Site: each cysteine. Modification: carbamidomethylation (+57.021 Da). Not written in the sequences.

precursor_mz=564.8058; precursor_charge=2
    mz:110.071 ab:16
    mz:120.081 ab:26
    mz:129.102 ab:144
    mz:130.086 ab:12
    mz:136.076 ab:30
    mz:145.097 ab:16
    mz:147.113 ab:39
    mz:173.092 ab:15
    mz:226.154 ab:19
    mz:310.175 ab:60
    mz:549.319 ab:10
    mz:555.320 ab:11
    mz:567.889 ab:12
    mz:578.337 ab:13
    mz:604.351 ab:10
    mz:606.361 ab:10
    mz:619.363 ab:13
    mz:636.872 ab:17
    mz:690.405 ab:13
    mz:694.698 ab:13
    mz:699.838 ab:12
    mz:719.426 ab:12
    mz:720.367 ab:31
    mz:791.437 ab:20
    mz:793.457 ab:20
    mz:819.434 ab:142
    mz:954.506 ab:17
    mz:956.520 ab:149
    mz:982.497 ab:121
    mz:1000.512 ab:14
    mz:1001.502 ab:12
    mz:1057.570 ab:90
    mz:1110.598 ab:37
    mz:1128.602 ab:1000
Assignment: ATYERVVYK (very high, 99%)
Modified residues: none
Theoretical neutral mass: 1127.5975 Da
Matched intensity: 88%
Backbone bonds with an ion: 6 of 8
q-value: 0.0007
Source protein: Ribonuclease P protein subunit p14 (RPP14, O95059)
Location: 6-14
Organism: Homo sapiens
Neutral mass: 1127.597 Da
Order not fixed by the main ion series: E4-V6
Peak assignments: 129.10 (y1-H2O), 130.09 (y1-NH3), 136.08 (imm(Y)), 145.10 (a2), 147.11 (y1), 173.09 (b2), 310.18 (y2), 720.37 (b6), 791.44 (a7), 793.46 (y6), 819.43 (b7), 954.51 (a8), 956.52 (y7), 982.50 (b8), 1057.57 (y8), 1128.60 (p)

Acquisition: Species of origin: Homo sapiens. The peptides were analyzed without enzymatic digestion. Tandem mass spectra were obtained on Orbitrap Fusion Lumos.